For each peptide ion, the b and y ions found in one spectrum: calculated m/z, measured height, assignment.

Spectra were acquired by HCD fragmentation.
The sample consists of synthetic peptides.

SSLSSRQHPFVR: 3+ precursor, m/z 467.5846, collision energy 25
[175.071, 19] b2
[175.119, 3] y1
[259.658, 60] y4(2+)
[274.187, 2] y2
[288.155, 2] b3
[328.187, 2] y5(2+)
[421.256, 7] y3
[442.223, 29] b8(2+)
[470.267, 2] y7(2+)
[513.783, 17] y8(2+)
[518.309, 53] y4
[557.299, 100] y9(2+)
[613.841, 97] y10(2+)
[657.357, 24] y11(2+)
[746.379, 7] b7
[883.438, 19] b8

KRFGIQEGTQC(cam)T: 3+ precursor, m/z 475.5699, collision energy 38
[120.066, 100] y1
[245.150, 2] b4(2+)
[280.096, 57] y2
[285.203, 15] b2
[301.692, 15] b5(2+)
[365.722, 17] b6(2+)
[430.243, 22] b7(2+)
[432.272, 3] b3
[458.754, 38] b8(2+)
[489.293, 19] b4
[509.202, 3] y4
[509.277, 32] b9(2+)
[573.307, 15] b10(2+)
[602.377, 39] b5
[730.436, 38] b6
[859.478, 20] b7
[916.500, 19] b8
[1017.548, 10] b9
[1145.606, 3] b10

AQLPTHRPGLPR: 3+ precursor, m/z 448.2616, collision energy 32
[175.119, 4] y1
[200.103, 44] b2
[272.172, 2] y2
[313.187, 3] b3
[348.219, 2] y6(2+)
[416.749, 5] y7(2+)
[467.272, 8] y8(2+)
[515.799, 100] y9(2+)
[539.330, 9] y5
[572.341, 43] y10(2+)
[636.370, 2] y11(2+)